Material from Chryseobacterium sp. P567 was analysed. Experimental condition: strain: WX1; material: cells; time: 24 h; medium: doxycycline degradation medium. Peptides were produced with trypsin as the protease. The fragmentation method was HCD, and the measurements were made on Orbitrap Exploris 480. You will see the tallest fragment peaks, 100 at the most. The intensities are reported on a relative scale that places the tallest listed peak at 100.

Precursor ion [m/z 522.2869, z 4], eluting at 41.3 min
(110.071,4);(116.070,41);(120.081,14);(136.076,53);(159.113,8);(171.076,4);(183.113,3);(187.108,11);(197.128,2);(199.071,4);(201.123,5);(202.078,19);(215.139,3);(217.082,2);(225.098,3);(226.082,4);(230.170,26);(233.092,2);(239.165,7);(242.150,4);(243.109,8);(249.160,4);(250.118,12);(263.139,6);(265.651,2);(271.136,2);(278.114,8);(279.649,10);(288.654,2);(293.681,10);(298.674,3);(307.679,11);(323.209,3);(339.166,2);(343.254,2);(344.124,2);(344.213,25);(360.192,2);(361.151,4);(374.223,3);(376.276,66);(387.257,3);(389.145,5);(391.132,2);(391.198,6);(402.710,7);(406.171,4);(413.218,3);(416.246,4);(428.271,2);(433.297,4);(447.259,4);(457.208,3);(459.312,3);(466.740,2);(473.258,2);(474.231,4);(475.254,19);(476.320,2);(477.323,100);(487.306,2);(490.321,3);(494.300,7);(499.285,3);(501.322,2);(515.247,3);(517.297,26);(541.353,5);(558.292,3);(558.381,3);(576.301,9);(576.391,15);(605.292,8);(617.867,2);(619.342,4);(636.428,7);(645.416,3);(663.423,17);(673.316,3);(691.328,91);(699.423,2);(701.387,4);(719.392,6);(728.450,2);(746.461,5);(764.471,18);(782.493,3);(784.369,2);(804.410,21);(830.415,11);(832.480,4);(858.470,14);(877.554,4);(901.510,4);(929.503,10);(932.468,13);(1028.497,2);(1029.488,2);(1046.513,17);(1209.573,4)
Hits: none found
Neutral mass: 2085.118 Da